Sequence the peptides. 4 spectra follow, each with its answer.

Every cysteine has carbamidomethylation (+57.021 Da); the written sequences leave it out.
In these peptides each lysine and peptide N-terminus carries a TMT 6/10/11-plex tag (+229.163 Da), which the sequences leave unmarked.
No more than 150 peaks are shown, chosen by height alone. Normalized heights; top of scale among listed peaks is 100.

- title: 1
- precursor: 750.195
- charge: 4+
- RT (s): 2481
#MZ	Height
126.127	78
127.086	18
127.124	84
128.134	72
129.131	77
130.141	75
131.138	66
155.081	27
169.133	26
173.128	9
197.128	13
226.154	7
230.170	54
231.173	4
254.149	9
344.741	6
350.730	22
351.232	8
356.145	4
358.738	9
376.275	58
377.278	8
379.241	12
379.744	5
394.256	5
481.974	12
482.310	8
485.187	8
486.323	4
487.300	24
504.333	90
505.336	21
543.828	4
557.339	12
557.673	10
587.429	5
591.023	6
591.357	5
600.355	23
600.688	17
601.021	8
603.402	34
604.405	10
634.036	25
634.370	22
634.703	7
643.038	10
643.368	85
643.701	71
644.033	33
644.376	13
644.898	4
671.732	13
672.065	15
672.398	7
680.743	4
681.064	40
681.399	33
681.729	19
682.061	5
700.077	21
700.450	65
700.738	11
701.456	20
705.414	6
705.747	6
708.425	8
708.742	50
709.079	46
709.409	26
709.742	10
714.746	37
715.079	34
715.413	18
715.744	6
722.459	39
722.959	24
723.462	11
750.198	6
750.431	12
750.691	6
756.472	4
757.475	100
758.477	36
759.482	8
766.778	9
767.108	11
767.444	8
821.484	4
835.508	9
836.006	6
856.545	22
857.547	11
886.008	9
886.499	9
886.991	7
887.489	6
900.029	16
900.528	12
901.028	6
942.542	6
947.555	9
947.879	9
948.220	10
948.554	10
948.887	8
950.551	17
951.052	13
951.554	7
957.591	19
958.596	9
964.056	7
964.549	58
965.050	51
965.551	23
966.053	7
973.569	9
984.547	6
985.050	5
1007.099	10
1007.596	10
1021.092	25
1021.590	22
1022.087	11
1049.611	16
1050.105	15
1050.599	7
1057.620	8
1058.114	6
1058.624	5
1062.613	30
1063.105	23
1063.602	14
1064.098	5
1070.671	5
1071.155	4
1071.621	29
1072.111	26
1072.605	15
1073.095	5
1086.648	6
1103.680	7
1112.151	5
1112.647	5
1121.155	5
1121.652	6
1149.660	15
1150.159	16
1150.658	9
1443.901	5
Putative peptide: KEAGELKPEEEITVGPVQK
Match probability: 0.99
Molecular formula: C123[13C]16H233N27[15N]4O40 | Order not shown by the fragments: G4-E5, P8-E9
Peak identities: 126.127 -> tag reporter, 127.086 -> internal-GP-CO, 127.124 -> tag reporter, 128.134 -> tag reporter, 129.131 -> tag reporter, 130.141 -> tag reporter, 131.138 -> tag reporter, 155.081 -> internal-GP, 169.133 -> internal-PV-CO, 197.128 -> internal-PV, 230.170 -> whole tag, 231.173 -> whole tag isotope, 254.149 -> internal-VGP, 350.730 -> y4++, 351.232 -> y4++ isotope, 356.145 -> internal-PEE, 358.738 -> b2++, 376.275 -> y1+, 377.278 -> y1+ isotope, 379.241 -> y5++, 379.744 -> y5++ isotope, 394.256 -> b3++, 481.974 -> b7+++, 482.310 -> b7+++ isotope, 485.187 -> internal-PEEE, 486.323 -> y2-H2O+, 487.300 -> y2-NH3+, 504.333 -> y2+, 505.336 -> y2+ isotope, 543.828 -> b6++, 557.339 -> b9+++, 557.673 -> b9+++ isotope, 587.429 -> b1+, 600.355 -> y9++, 603.402 -> y3+, 604.405 -> y3+ isotope, 643.368 -> b11+++, 643.701 -> b11+++ isotope, 644.033 -> b11+++ 2nd isotope, 681.064 -> b12+++, 681.399 -> b12+++ isotope, 681.729 -> b12+++ 2nd isotope, 682.061 -> b12+++ 3rd isotope, 700.450 -> y4+, 701.456 -> y4+ isotope, 714.746 -> b13+++, 715.079 -> b13+++ isotope, 715.413 -> b13+++ 2nd isotope, 715.744 -> b13+++ 3rd isotope, 722.459 -> b7++, 722.959 -> b7++ isotope, 723.462 -> b7++ 2nd isotope, 750.198 -> p++++, 757.475 -> y5+, 758.477 -> y5+ isotope, 759.482 -> y5+ 2nd isotope, 766.778 -> b15+++, 767.108 -> b15+++ isotope, 767.444 -> b15+++ 2nd isotope, 835.508 -> b9++, 836.006 -> b9++ isotope, 856.545 -> y6+, 857.547 -> y6+ isotope, 900.029 -> b10++, 900.528 -> b10++ isotope, 901.028 -> b10++ 2nd isotope, 947.555 -> y13-H2O++, 957.591 -> y7+, 958.596 -> y7+ isotope, 964.549 -> b11++, 965.050 -> b11++ isotope, 965.551 -> b11++ 2nd isotope, 966.053 -> b11++ 3rd isotope, 973.569 -> b5+, 1021.092 -> b12++, 1021.590 -> b12++ isotope, 1022.087 -> b12++ 2nd isotope, 1062.613 -> b13-H2O++, 1070.671 -> y8+, 1071.621 -> b13++, 1086.648 -> b6+, 1112.151 -> b14-H2O++, 1112.647 -> b14-H2O++ isotope, 1121.155 -> b14++, 1121.652 -> b14++ isotope, 1149.660 -> b15++, 1150.159 -> b15++ isotope, 1150.658 -> b15++ 2nd isotope, 1443.901 -> b7+

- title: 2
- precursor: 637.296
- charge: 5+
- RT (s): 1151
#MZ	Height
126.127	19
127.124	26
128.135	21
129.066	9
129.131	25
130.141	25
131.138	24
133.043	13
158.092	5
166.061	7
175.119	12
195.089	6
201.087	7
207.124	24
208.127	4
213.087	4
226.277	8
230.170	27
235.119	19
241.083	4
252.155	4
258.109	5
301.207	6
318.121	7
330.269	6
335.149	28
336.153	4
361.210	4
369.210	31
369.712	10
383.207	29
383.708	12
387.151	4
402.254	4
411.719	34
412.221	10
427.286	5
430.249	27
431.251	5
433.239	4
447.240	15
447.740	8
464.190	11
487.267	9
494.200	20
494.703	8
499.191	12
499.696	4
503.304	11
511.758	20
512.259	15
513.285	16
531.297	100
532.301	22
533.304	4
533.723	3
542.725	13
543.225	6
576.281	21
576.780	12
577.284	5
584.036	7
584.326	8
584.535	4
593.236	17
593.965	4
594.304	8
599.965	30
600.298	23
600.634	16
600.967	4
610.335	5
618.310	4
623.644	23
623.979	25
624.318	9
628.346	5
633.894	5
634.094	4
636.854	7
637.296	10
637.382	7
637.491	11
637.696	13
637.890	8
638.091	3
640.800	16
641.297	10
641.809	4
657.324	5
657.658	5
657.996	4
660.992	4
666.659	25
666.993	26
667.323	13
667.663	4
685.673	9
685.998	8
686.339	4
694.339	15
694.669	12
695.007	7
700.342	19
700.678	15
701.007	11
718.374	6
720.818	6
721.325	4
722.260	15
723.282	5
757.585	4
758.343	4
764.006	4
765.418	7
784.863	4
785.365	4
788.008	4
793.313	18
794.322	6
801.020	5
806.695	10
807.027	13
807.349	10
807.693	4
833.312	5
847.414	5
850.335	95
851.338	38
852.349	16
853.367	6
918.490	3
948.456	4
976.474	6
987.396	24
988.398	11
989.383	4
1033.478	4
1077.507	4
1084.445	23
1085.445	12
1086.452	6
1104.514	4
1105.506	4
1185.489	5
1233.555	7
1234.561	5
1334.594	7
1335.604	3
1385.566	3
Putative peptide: AETPHGAEEECKAETPHGAEEECR
Match probability: 0.99
Molecular formula: C124[13C]8H206N36[15N]2O49S2 | Order not shown by the fragments: A19-E20
Peak identities: 126.127 -> tag reporter, 127.124 -> tag reporter, 128.135 -> tag reporter, 129.066 -> internal-GA, 129.131 -> tag reporter, 130.141 -> tag reporter, 131.138 -> tag reporter, 133.043 -> imm. C(cam), 158.092 -> y1-NH3+, 175.119 -> y1+, 195.089 -> internal-HG, 201.087 -> internal-AE, 207.124 -> internal-PH-CO, 208.127 -> internal-PH-CO isotope, 230.170 -> whole tag, 235.119 -> internal-PH, 258.109 -> internal-GAE, 301.207 -> b1+, 318.121 -> y2-NH3+, 335.149 -> y2+, 336.153 -> y2+ isotope, 383.207 -> b5++, 383.708 -> b5++ isotope, 387.151 -> internal-GAEE, 402.254 -> a2+, 411.719 -> b6++, 412.221 -> b6++ isotope, 430.249 -> b2+, 431.251 -> b2+ isotope, 447.240 -> b7++, 447.740 -> b7++ isotope, 464.190 -> y3+, 494.200 -> y8++, 494.703 -> y8++ isotope, 503.304 -> a3+, 511.758 -> b8++, 512.259 -> b8++ isotope, 513.285 -> b3-H2O+, 531.297 -> b3+, 532.301 -> b3+ isotope, 533.304 -> b3+ 2nd isotope, 533.723 -> y9-H2O++, 542.725 -> y9++, 543.225 -> y9++ isotope, 576.281 -> b9++, 576.780 -> b9++ isotope, 577.284 -> b9++ 2nd isotope, 593.236 -> y4+, 599.965 -> b12+++, 600.298 -> b12+++ isotope, 600.634 -> b12+++ 2nd isotope, 600.967 -> b12+++ 3rd isotope, 610.335 -> b4-H2O+, 623.644 -> b13+++, 623.979 -> b13+++ isotope, 624.318 -> b13+++ 2nd isotope, 628.346 -> b4+, 633.894 -> p-NH3^5, 634.094 -> p-NH3^5 isotope, 637.296 -> p^5, 640.800 -> b10++, 641.297 -> b10++ isotope, 666.659 -> b14+++, 666.993 -> b14+++ isotope, 667.323 -> b14+++ 2nd isotope, 667.663 -> b14+++ 3rd isotope, 700.342 -> b15+++, 700.678 -> b15+++ isotope, 701.007 -> b15+++ 2nd isotope, 718.374 -> internal-ECKA, 720.818 -> b11++, 721.325 -> b11++ isotope, 764.006 -> y17+++, 793.313 -> y6+, 794.322 -> y6+ isotope, 806.695 -> y19+++, 807.027 -> y19+++ isotope, 833.312 -> y7-NH3+, 850.335 -> y7+, 851.338 -> y7+ isotope, 852.349 -> y7+ 2nd isotope, 987.396 -> y8+, 988.398 -> y8+ isotope, 1084.445 -> y9+, 1085.445 -> y9+ isotope, 1086.452 -> y9+ 2nd isotope, 1185.489 -> y10+, 1385.566 -> y12+

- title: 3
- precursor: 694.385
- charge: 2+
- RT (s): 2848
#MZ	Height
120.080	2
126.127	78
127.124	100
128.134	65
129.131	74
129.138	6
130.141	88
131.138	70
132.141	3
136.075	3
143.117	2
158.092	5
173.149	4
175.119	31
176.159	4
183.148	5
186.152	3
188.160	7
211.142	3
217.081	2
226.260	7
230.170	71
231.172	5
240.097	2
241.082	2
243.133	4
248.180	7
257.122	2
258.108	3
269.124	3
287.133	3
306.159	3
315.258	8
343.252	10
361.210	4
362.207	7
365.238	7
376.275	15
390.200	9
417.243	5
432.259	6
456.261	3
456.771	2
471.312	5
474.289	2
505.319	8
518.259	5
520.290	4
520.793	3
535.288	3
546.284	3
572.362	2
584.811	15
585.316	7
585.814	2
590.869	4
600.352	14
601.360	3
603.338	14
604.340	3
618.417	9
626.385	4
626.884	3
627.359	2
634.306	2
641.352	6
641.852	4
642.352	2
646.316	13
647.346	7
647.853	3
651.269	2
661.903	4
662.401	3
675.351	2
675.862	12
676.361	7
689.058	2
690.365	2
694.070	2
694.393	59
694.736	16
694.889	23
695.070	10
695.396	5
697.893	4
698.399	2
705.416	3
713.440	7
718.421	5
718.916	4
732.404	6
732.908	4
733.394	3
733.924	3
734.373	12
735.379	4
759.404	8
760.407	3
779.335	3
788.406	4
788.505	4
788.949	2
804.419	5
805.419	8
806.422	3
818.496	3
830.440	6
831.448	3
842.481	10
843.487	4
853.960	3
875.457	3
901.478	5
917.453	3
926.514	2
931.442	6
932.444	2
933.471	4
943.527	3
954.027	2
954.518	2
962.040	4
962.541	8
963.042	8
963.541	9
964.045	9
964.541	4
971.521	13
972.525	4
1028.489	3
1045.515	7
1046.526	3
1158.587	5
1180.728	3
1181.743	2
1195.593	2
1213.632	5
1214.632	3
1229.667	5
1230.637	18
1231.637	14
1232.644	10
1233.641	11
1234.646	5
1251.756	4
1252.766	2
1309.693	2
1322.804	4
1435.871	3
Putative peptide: LQEIEELER
Match probability: 0.99
Molecular formula: C57[13C]4H103N14[15N]O21 | Order not shown by the fragments: L7-E8
Peak identities: 126.127 -> tag reporter, 127.124 -> tag reporter, 128.134 -> tag reporter, 129.131 -> tag reporter, 129.138 -> tag reporter, 130.141 -> tag reporter, 131.138 -> tag reporter, 132.141 -> tag reporter isotope, 158.092 -> y1-NH3+, 175.119 -> y1+, 230.170 -> whole tag, 231.172 -> whole tag isotope, 287.133 -> y2-NH3+, 315.258 -> a1+, 343.252 -> b1+, 417.243 -> y3+, 471.312 -> b2+, 546.284 -> y4+, 572.362 -> a3+, 600.352 -> b3+, 601.360 -> b3+ isotope, 713.440 -> b4+, 788.406 -> y6+, 842.481 -> b5+, 843.487 -> b5+ isotope, 917.453 -> y7+, 943.527 -> a6+, 971.521 -> b6+, 972.525 -> b6+ isotope, 1028.489 -> y8-NH3+, 1045.515 -> y8+, 1046.526 -> y8+ isotope, 1213.632 -> b8+, 1214.632 -> b8+ isotope

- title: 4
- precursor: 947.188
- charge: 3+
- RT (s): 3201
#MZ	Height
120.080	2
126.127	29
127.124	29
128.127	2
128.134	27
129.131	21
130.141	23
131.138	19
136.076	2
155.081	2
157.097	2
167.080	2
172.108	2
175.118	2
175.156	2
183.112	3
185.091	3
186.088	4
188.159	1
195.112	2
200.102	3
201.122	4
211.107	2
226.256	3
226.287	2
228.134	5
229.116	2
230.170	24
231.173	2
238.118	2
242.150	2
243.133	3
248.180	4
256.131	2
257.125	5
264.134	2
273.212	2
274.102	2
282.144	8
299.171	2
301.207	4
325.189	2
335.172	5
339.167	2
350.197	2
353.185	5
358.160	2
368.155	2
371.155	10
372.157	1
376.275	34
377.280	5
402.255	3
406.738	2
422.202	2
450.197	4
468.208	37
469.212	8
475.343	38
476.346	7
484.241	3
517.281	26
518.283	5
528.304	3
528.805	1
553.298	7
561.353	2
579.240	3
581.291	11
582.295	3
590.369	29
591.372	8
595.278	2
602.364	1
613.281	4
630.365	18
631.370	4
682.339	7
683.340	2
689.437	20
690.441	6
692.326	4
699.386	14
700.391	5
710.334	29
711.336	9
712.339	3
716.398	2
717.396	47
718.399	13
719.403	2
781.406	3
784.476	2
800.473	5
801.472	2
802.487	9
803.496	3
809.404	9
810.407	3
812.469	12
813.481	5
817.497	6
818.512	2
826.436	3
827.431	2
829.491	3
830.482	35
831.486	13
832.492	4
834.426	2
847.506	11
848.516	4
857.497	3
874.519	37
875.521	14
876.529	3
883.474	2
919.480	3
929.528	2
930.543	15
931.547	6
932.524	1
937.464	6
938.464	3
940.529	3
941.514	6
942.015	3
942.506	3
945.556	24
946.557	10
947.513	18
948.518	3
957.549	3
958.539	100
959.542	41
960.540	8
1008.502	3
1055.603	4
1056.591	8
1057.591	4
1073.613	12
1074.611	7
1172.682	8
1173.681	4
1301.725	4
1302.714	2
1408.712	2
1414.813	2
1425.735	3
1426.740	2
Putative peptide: ATDLSIQPPSADLEVQAGQVDVK
Match probability: 0.99
Molecular formula: C118[13C]8H209N29[15N]2O42 | Order not shown by the fragments: P8-D12
Peak identities: 126.127 -> tag reporter, 127.124 -> tag reporter, 128.127 -> tag reporter, 128.134 -> tag reporter, 129.131 -> tag reporter, 130.141 -> tag reporter, 131.138 -> tag reporter, 157.097 -> internal-PS-CO, 167.080 -> internal-PS-H2O, 172.108 -> internal-QA-CO, 183.112 -> internal-LS-H2O, 185.091 -> internal-PS, 186.088 -> internal-GQ, 195.112 -> internal-PP, 200.102 -> internal-QA, 201.122 -> internal-LS, 228.134 -> internal-VQ, 229.116 -> internal-DL, 230.170 -> whole tag, 231.173 -> whole tag isotope, 238.118 -> internal-PSA-H2O, 242.150 -> internal-IQ, 243.133 -> internal-LE, 256.131 -> internal-PSA, 257.125 -> internal-QAG, 264.134 -> internal-PPS-H2O, 273.212 -> a1+, 274.102 -> internal-SAD, 282.144 -> internal-PPS, 299.171 -> internal-VQA, 301.207 -> b1+, 353.185 -> internal-PPSA, 358.160 -> internal-DLE, 371.155 -> internal-PSAD, 372.157 -> internal-PSAD isotope, 376.275 -> y1+, 377.280 -> y1+ isotope, 402.255 -> b2+, 468.208 -> internal-PPSAD, 469.212 -> internal-PPSAD isotope, 475.343 -> y2+, 476.346 -> y2+ isotope, 484.241 -> internal-PSADL, 517.281 -> b3+, 518.283 -> b3+ isotope, 528.304 -> y8-H2O++, 528.805 -> y8-H2O++ isotope, 581.291 -> internal-PPSADL, 582.295 -> internal-PPSADL isotope, 590.369 -> y3+, 591.372 -> y3+ isotope, 613.281 -> internal-PSADLE, 630.365 -> b4+, 631.370 -> b4+ isotope, 689.437 -> y4+, 690.441 -> y4+ isotope, 699.386 -> b5-H2O+, 700.391 -> b5-H2O+ isotope, 717.396 -> b5+, 718.399 -> b5+ isotope, 719.403 -> b5+ 2nd isotope, 800.473 -> y5-NH3+, 801.472 -> y5-NH3+ isotope, 802.487 -> a6+, 803.496 -> a6+ isotope, 812.469 -> b6-H2O+, 817.497 -> y5+, 830.482 -> b6+, 831.486 -> b6+ isotope, 832.492 -> b6+ 2nd isotope, 857.497 -> y6-NH3+, 874.519 -> y6+, 875.521 -> y6+ isotope, 876.529 -> y6+ 2nd isotope, 930.543 -> a7+, 931.547 -> a7+ isotope, 940.529 -> b7-H2O+, 941.514 -> y16++, 942.015 -> y16++ isotope, 945.556 -> y7+, 946.557 -> y7+ isotope, 958.539 -> b7+, 959.542 -> b7+ isotope, 960.540 -> b7+ 2nd isotope, 1056.591 -> y8-NH3+, 1057.591 -> y8-NH3+ isotope, 1073.613 -> y8+, 1074.611 -> y8+ isotope, 1172.682 -> y9+, 1173.681 -> y9+ isotope, 1301.725 -> y10+, 1408.712 -> b12-NH3+, 1414.813 -> y11+, 1425.735 -> b12+, 1426.740 -> b12+ isotope

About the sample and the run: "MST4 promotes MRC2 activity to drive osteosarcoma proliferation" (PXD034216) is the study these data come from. Taxonomy: Homo sapiens. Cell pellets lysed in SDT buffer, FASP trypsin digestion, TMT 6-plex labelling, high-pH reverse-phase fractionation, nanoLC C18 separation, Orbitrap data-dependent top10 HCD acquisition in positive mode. Proteins were subjected to digestion with trypsin. The measurements used Orbitrap Fusion as the mass spectrometer and HCD for fragmentation.